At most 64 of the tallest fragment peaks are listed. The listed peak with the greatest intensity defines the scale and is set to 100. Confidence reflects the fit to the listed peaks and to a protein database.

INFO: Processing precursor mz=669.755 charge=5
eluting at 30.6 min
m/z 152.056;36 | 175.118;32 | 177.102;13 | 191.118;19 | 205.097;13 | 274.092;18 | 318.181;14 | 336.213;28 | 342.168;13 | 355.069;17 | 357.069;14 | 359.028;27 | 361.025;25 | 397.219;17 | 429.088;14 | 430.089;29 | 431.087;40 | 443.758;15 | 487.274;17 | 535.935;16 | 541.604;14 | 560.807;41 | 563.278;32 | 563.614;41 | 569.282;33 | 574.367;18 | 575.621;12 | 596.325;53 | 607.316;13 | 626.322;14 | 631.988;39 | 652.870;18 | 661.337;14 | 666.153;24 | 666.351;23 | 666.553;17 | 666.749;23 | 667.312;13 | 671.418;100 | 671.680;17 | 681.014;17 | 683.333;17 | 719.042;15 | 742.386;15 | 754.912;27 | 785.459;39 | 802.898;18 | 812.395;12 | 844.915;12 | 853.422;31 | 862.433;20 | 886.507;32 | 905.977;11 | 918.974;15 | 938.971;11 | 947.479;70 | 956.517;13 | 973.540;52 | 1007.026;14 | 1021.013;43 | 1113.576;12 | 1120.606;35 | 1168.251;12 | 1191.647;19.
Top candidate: TGQKQLHYVGHSQGTTIGFIAFSTNPSLAKR, good
PTMs: none | Chemical formula: C149H234N44O44 | Share of listed intensity explained: 64% | Bond coverage: 14 of 30 | Precursor neutral mass: 3343.739 Da | Stretches of unproven order: T1-H7, Y8-T15, S27-K30
Identified fragments:
y(1): 175.118
int GF-CO: 177.102
int GF: 205.097
int IGF: 318.181
y(6)++: 336.213
b(7)++: 397.219
y(8)++: 443.758
y(9)++: 487.274
b(15)+++: 541.604
y(10)++: 560.807
y(5): 574.367
y(11)++: 596.325
b(18)+++: 631.988
y(12)++: 652.870
precursor-H2O^5: 666.153
precursor-NH3^5: 666.351
precursor-NH3^5 iso1: 666.553
precursor-NH3^5 iso2: 666.749
y(6): 671.418
b(19)+++: 681.014
b(21)+++: 742.386
y(14)++: 754.912
y(7): 785.459
b(15)-H2O++: 802.898
b(16)-H2O++: 853.422
b(16)++: 862.433
y(8): 886.507
b(17)++: 918.974
b(18)-NH3++: 938.971
b(18)++: 947.479
y(9)-NH3: 956.517
y(9): 973.540
b(19)++: 1021.013
y(10): 1120.606
y(11): 1191.647

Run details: Peptides were produced with trypsin as the protease. Tandem mass spectra were obtained by HCD.